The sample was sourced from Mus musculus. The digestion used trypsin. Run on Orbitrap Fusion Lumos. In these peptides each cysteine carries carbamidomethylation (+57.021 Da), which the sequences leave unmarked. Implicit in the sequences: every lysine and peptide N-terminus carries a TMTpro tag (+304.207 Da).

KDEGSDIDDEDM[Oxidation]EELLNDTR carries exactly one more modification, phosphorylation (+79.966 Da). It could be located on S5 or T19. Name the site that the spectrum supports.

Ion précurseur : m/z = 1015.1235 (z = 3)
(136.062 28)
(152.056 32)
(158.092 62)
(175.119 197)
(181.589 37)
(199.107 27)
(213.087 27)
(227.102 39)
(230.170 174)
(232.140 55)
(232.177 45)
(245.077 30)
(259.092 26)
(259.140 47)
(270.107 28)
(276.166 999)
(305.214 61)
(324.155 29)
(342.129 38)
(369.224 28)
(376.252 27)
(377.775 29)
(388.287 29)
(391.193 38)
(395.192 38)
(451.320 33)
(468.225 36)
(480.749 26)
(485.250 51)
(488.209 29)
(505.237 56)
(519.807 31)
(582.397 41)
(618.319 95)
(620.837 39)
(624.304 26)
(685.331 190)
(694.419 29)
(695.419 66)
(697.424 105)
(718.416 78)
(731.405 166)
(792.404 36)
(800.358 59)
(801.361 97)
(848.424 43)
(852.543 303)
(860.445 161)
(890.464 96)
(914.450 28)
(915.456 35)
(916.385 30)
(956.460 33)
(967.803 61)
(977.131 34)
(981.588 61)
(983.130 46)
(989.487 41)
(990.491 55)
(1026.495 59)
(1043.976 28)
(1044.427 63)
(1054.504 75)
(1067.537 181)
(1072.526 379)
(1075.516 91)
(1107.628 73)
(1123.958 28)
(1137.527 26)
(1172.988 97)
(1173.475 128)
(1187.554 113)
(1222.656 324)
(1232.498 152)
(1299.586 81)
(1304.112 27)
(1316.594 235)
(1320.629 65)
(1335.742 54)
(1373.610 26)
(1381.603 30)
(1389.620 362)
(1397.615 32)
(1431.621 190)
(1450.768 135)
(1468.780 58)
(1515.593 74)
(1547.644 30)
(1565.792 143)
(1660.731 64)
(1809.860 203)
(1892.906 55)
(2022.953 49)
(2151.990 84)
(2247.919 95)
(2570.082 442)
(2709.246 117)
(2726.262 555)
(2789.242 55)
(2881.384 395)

The fragment evidence, y2 at 276.166, y6 at 731.405 and y7 at 860.445, agrees with S5 but not with T19. The site of modification is S5; the peptide is KDEGS[Phospho]DIDDEDM[Oxidation]EELLNDTR.

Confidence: 0.99
Labelled peaks: y1-NH3 at 158.092, y1 at 175.119, y2-NH3 at 259.140, y2 at 276.166, intact tag at 305.214, y3 at 391.193, y4-NH3 at 488.209, y4 at 505.237, b4²⁺ at 519.807, y5 at 618.319, y6 at 731.405, b2 at 852.543, y7 at 860.445, b3 at 981.588, y8 at 989.487, y9-CH4SO at 1072.526, b5-H3PO4 at 1107.628, y10-CH4SO at 1187.554, b6-H3PO4 at 1222.656, y11-CH4SO at 1316.594, b6 at 1320.629, b7-H3PO4 at 1335.742, y12-CH4SO at 1431.621, b8-H3PO4 at 1450.768, b9-H3PO4 at 1565.792, b11-H3PO4 at 1809.860